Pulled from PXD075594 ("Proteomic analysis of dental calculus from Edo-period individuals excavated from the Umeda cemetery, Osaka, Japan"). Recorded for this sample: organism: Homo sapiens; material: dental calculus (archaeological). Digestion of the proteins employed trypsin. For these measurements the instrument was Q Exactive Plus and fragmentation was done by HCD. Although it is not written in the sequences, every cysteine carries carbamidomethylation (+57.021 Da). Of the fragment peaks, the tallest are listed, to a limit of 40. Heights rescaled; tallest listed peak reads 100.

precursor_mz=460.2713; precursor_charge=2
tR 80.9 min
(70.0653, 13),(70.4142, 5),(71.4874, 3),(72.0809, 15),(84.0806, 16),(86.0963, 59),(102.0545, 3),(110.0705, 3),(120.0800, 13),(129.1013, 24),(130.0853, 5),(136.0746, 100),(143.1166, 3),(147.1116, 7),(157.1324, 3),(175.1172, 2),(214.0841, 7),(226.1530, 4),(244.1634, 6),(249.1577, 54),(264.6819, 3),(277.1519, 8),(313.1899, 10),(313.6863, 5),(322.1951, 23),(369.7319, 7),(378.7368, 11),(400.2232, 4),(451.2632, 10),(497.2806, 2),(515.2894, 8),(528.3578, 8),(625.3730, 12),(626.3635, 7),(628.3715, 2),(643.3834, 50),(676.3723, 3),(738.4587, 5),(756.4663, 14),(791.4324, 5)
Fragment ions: y1 +K 147.1116 | y2 +P 244.1634 | y4 +RK 528.3578 | y4^2 264.6819 | y5 +D 643.3834 | y5^2 322.1951 | y6 +L 756.4663 | y6^2 378.7368 | b2 +YL 277.1519 | b5 +DRK 676.3723 | y1-H2O 129.1013 | y1-NH3 130.0853 | y2-H2O 226.1530 | y5-H2O 625.3730 | y5-H2O^2 313.1899 | y6-H2O 738.4587 | y6-H2O^2 369.7319 | a2 249.1577 | p-H2O^2 451.2632 | internal-DRKP 497.2806 | Imm-P 70.0653 | Imm-K-NH3 84.0806 | Imm-L/I 86.0963 | Imm-Y 136.0746
Candidates, best first:
- YLDRKPK	0.98
Error: -0.7 ppm; Intensity explained: 84%; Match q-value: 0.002; Observed mass: 918.528 Da; Peptide ends: one end was not made by the enzyme